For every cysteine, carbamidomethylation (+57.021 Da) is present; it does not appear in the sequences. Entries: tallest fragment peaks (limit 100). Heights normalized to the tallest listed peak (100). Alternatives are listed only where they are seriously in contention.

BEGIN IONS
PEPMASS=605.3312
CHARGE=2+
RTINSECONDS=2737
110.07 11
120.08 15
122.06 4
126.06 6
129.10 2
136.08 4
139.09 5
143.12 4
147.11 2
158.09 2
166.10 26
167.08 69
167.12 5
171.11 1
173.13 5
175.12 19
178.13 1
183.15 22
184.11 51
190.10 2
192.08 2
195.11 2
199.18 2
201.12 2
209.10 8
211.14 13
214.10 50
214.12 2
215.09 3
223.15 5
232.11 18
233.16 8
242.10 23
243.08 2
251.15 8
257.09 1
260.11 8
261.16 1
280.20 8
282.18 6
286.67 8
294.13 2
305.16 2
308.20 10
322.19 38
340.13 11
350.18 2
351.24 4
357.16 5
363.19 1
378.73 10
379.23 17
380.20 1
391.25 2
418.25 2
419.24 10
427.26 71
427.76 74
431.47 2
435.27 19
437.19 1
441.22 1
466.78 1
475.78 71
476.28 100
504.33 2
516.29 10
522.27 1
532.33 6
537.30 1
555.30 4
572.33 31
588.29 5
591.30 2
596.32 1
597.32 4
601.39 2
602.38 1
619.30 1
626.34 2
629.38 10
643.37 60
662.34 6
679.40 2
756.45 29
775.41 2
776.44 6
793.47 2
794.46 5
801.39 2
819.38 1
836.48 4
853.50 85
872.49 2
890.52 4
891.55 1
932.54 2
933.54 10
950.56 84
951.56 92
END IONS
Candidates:
1. QMPPLAHIFR (99%)
PTMs: none
Molecular formula: C56H88N16O12S
Calculated monoisotopic mass: 1208.6488 Da
Precursor error: -0.8 ppm
Share of listed intensity explained: 69%
From protein: Guanine deaminase (GDA, Q9Y2T3)
Residues: 5-14
Protein's organism: Homo sapiens
Fragment ions:
immonium H	110.07
immonium F	120.08
y1-NH3	158.09
PP-CO internal	167.12
y1	175.12
PL-CO internal	183.15
PP internal	195.11
AH internal	209.10
PL internal	211.14
HI-CO internal	223.15
a2	232.11
IF-CO internal	233.16
b2-H2O	242.10
b2-NH3	243.08
HI internal	251.15
b2	260.11
IF internal	261.16
PLA internal	282.18
y2-NH3	305.16
PPL internal	308.20
y2	322.19
b3-NH3	340.13
b3	357.16
y6 2+	378.73
PPLA internal	379.23
y3-NH3	418.25
PLAH internal	419.24
y7 2+	427.26
y7 2+ isotope	427.76
y3	435.27
b4-NH3	437.19
y8 2+	475.78
PPLAH internal	516.29
PLAHI internal	532.33
y4-NH3	555.30
y4	572.33
p-H2O 2+	596.32
y5-NH3	626.34
PPLAHI internal	629.38
y5	643.37
y6	756.45
y7-NH3	836.48
y7	853.50
y8-NH3	933.54
y8	950.56
y8 isotope	951.56

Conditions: Biological source: Homo sapiens. The spectra were recorded with HCD fragmentation.